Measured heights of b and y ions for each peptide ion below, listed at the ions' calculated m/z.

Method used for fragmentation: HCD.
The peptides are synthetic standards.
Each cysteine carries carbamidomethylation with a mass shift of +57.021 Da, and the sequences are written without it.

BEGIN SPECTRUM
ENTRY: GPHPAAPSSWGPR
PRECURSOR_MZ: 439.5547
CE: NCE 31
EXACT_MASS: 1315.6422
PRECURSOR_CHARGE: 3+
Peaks
155.081  3 = b2, 175.119  20 = y1, 258.140  5 = y4^2+, 266.137  3 = b6^2+
272.172  15 = y2, 292.140  30 = b3, 301.656  2 = y5^2+, 314.664  10 = b7^2+
329.193  93 = y3, 358.180  4 = b8^2+, 389.193  4 = b4, 393.698  15 = y7^2+
460.230  16 = b5, 513.262  3 = y10^2+, 515.273  61 = y4, 531.267  100 = b6
602.305  48 = y5, 689.337  38 = y6, 715.352  6 = b8, 786.389  7 = y7
802.384  12 = b9
END SPECTRUM

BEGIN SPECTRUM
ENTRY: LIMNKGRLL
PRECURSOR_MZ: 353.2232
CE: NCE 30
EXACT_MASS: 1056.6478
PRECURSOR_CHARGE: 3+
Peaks
132.102  3 = y1, 227.175  9 = b2, 245.186  3 = y2, 293.705  11 = y5^2+
350.727  48 = y6^2+, 401.287  4 = y3, 407.242  4 = b7^2+, 416.247  80 = y7^2+
458.309  92 = y4, 472.259  2 = b4, 472.789  29 = y8^2+, 586.404  61 = y5
700.446  100 = y6, 831.487  24 = y7
END SPECTRUM

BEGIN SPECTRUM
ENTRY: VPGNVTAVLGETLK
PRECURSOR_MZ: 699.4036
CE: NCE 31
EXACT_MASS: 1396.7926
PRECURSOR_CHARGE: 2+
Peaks
147.113  9 = y1, 197.128  10 = b2, 254.150  4 = b3, 260.197  6 = y2
361.245  11 = y3, 368.193  41 = b4, 467.261  11 = b5, 490.287  3 = y4
547.309  21 = y5, 568.309  2 = b6, 639.346  10 = b7, 649.869  100 = y13^2+
660.393  22 = y6, 738.414  4 = b8, 759.461  17 = y7, 830.498  24 = y8
851.499  3 = b9, 908.520  1 = b10, 931.546  63 = y9, 1030.614  13 = y10
1037.563  2 = b11, 1138.610  1 = b12, 1144.657  7 = y11, 1201.679  25 = y12
1298.731  4 = y13
END SPECTRUM

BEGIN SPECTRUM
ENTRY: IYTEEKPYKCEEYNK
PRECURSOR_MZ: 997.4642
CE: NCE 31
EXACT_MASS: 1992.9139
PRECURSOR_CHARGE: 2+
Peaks
147.113  5 = y1, 261.156  31 = y2, 277.155  33 = b2, 378.202  17 = b3
424.219  22 = y3, 507.245  10 = b4, 553.262  13 = y4, 615.777  2 = y9^2+
636.288  16 = b5, 679.824  8 = y10^2+, 682.304  7 = y5, 721.337  2 = b11^2+
744.345  8 = y11^2+, 764.383  10 = b6, 785.858  4 = b12^2+, 808.867  6 = y12^2+
842.335  20 = y6, 859.391  34 = y13^2+, 861.435  3 = b7, 867.390  4 = b13^2+
924.411  11 = b14^2+, 940.922  20 = y14^2+, 1024.499  3 = b8, 1133.493  6 = y8
1152.594  5 = b9, 1230.546  100 = y9, 1312.624  3 = b10, 1358.641  17 = y10
1441.667  4 = b11, 1487.683  10 = y11, 1570.709  8 = b12, 1616.726  3 = y12
1717.774  8 = y13, 1733.773  6 = b13, 1847.816  1 = b14
END SPECTRUM

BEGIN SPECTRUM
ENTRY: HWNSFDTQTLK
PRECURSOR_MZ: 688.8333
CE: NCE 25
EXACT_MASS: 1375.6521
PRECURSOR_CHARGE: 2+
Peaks
147.113  17 = y1, 260.197  12 = y2, 324.146  100 = b2, 361.245  12 = y3
438.188  8 = b3, 444.685  2 = b7^2+, 489.303  3 = y4, 508.715  2 = b8^2+
525.220  5 = b4, 559.239  11 = b9^2+, 590.351  33 = y5, 620.304  13 = y10^2+
672.289  3 = b5, 705.378  9 = y6, 787.316  25 = b6, 852.446  7 = y7
888.363  4 = b7, 939.478  23 = y8, 1016.422  6 = b8, 1053.521  88 = y9
1117.470  9 = b9, 1230.554  8 = b10, 1239.600  46 = y10
END SPECTRUM

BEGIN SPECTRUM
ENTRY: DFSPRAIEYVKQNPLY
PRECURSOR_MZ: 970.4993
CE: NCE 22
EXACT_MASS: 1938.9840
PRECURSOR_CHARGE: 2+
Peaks
392.218  38 = y3, 506.261  18 = y4, 634.320  12 = y5, 717.872  5 = b12^2+
762.414  21 = y6, 774.894  42 = b13^2+, 787.410  9 = b7, 795.936  9 = y13^2+
823.420  16 = b14^2+, 839.452  3 = y14^2+, 861.483  6 = y7, 879.962  52 = b15^2+
912.986  100 = y15^2+, 916.452  15 = b8, 1024.546  8 = y8, 1079.516  7 = b9
1178.584  26 = b10, 1306.679  9 = b11, 1434.738  3 = b12, 1548.781  4 = b13
END SPECTRUM

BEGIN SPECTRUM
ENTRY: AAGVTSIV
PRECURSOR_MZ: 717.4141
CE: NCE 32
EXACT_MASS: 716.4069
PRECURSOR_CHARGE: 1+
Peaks
118.086  1 = y1, 143.081  18 = b2, 200.103  100 = b3, 231.170  52 = y2
299.171  84 = b4, 318.202  7 = y3, 400.219  77 = b5, 419.250  16 = y4
487.251  49 = b6, 600.335  15 = b7
END SPECTRUM

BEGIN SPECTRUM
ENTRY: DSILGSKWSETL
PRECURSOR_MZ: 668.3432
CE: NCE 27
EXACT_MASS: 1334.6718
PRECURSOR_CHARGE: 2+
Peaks
132.102  16 = y1, 203.066  12 = b2, 233.150  54 = y2, 316.150  62 = b3
362.192  2 = y3, 429.234  19 = b4, 449.224  1 = y4, 486.256  4 = b5
510.772  7 = y9^2+, 552.272  4 = b10^2+, 567.314  5 = y10^2+, 573.288  4 = b6
602.796  8 = b11^2+, 635.304  5 = y5, 701.383  2 = b7, 763.398  9 = y6
850.430  16 = y7, 887.462  6 = b8, 907.452  100 = y8, 974.494  6 = b9
1020.536  56 = y9, 1103.537  24 = b10, 1133.620  1 = y10, 1204.584  5 = b11
END SPECTRUM

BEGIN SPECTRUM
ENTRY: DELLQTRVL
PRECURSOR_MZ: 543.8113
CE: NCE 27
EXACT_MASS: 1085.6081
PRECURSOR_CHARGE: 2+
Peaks
132.102  5 = y1, 231.170  8 = y2, 245.077  80 = b2, 308.692  2 = y5^2+
358.161  67 = b3, 365.235  5 = y6^2+, 387.271  8 = y3, 421.777  9 = y7^2+
428.730  10 = b7^2+, 471.245  12 = b4, 478.264  3 = b8^2+, 488.319  37 = y4
616.378  100 = y5, 729.462  80 = y6, 842.546  33 = y7, 856.452  18 = b7
955.521  8 = b8
END SPECTRUM

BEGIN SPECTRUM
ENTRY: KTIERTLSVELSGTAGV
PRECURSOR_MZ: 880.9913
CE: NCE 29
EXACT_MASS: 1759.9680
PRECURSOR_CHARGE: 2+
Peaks
118.086  13 = y1, 175.108  28 = y2, 230.150  12 = b2, 246.145  38 = y3
347.193  20 = y4, 404.214  23 = y5, 472.277  7 = b4, 491.246  30 = y6
514.809  10 = b9^2+, 579.330  80 = b10^2+, 604.330  22 = y7, 635.872  80 = b11^2+
679.388  59 = b12^2+, 707.899  54 = b13^2+, 729.425  10 = b6, 733.373  14 = y8
758.422  99 = b14^2+, 793.941  100 = b15^2+, 822.452  97 = b16^2+, 842.509  41 = b7
929.541  22 = b8, 1028.610  68 = b9, 1157.652  78 = b10, 1270.737  68 = b11
1357.769  23 = b12, 1414.790  28 = b13
END SPECTRUM